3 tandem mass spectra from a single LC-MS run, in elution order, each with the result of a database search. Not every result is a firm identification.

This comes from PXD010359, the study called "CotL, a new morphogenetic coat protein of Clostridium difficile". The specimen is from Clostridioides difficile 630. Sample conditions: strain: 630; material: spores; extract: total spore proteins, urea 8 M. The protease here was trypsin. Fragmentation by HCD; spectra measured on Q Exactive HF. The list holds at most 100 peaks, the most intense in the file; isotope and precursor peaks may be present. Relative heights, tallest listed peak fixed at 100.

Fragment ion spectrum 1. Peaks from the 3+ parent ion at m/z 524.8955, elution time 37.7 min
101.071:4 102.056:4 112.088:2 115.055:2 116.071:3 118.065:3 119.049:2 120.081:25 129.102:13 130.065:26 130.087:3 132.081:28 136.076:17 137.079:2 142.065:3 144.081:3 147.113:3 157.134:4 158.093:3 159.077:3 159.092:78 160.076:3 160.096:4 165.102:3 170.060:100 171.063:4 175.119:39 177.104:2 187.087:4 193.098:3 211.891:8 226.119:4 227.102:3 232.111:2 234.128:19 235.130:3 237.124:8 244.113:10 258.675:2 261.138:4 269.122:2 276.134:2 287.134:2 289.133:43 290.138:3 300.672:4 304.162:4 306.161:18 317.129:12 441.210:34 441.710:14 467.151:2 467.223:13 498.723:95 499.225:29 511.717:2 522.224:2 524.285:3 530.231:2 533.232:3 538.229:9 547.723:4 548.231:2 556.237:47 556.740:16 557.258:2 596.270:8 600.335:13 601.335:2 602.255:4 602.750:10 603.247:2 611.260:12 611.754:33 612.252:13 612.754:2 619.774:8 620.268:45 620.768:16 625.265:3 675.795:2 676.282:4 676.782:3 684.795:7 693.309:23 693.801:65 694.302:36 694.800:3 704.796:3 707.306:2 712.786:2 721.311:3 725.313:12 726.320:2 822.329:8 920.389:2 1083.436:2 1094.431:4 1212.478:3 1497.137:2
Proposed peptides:
- WFQN[Deamidated]DREEYER: 99%
Elemental formula: C69H93N19O24; Share of listed intensity explained: 60%
Marked peaks: 175.119 y1; 304.162 y2; 467.223 y3; 596.270 y4; 725.313 y5; 441.210 y6++; 498.723 y7++; 556.237 y8++; 620.268 y9++; 693.801 y10++; 158.093 y1-NH3; 287.134 y2-NH3; 707.306 y5-H2O; 547.723 y8-NH3++; 611.260 y9-H2O++; 611.754 y9-NH3++; 684.795 y10-H2O++; 306.161 a2; 276.134 internal-FQ; 101.071 Imm-Q; 102.056 Imm-E; 112.088 Imm-R-NH3; 120.081 Imm-F; 136.076 Imm-Y; 159.092 Imm-W; 137.079 Imm-Y iso1; 160.096 Imm-W iso1; 441.710 y6++ iso1; 499.225 y7++ iso1; 556.740 y8++ iso1; 612.252 y9-NH3++ iso1; 612.754 y9-NH3++ iso2; 620.768 y9++ iso1; 694.302 y10++ iso1; 694.800 y10++ iso2; 726.320 y5 iso1

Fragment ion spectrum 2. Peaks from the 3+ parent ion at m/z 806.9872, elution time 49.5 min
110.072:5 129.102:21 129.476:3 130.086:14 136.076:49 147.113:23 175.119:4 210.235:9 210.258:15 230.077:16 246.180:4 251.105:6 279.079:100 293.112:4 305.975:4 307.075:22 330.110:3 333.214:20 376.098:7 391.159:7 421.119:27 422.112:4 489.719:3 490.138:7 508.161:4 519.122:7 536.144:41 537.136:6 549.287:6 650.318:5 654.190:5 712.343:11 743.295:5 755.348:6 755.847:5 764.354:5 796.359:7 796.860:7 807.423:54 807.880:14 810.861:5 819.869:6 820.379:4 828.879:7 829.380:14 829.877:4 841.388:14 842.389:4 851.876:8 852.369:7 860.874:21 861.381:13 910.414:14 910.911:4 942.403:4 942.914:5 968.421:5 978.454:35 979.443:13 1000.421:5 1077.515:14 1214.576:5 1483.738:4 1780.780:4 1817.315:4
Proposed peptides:
- C[Pyro-carbamidomethyl]YNDYEEM[Oxidation]THVHEYSESVK: 75%
Marked peaks: 147.113 y1; 246.180 y2; 333.214 y3; 549.287 y5; 712.343 y6; 841.388 y7; 978.454 y8; 1077.515 y9; 1214.576 y10; 796.359 y13++; 860.874 y14++; 942.403 y15++; 307.075 b2; 421.119 b3; 536.144 b4; 129.102 y1-H2O; 130.086 y1-NH3; 764.354 y13-CH4SO++; 828.879 y14-CH4SO++; 851.876 y14-H2O++; 910.414 y15-CH4SO++; 519.122 b4-NH3; 279.079 a2; 230.077 internal-ND; 293.112 internal-YE; 110.072 Imm-H; 136.076 Imm-Y; 796.860 y13++ iso1; 842.389 y7 iso1; 861.381 y14++ iso1; 910.911 y15-CH4SO++ iso1

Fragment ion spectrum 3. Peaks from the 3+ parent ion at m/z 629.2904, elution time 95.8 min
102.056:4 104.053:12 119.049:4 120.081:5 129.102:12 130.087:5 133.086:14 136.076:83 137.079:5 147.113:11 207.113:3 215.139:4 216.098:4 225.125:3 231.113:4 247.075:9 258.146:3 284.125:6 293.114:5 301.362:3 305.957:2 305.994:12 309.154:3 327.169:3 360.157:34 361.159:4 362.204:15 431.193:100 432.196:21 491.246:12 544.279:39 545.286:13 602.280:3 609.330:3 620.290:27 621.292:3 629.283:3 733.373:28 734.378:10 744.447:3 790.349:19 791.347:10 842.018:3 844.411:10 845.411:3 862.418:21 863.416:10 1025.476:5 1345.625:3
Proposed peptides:
- [Delta:H(2)C(2)]-FGEALMDAYELEESQK: 90%
Share of listed intensity explained: 88%
Marked peaks: 147.113 y1; 362.204 y3; 491.246 y4; 620.290 y5; 733.373 y6; 862.418 y7; 1025.476 y8; 231.113 b2; 360.157 b3; 431.193 b4; 544.279 b5; 790.349 b7; 129.102 y1-H2O; 130.087 y1-NH3; 258.146 y2-NH3; 602.280 y5-H2O; 844.411 y7-H2O; 216.098 internal-SQ; 247.075 internal-MD; 293.114 internal-YE; 102.056 Imm-E; 104.053 Imm-M; 120.081 Imm-F; 136.076 Imm-Y; 137.079 Imm-Y iso1; 361.159 b3 iso1; 432.196 b4 iso1; 545.286 b5 iso1; 621.292 y5 iso1; 734.378 y6 iso1; 791.347 b7 iso1; 845.411 y7-H2O iso1; 863.416 y7 iso1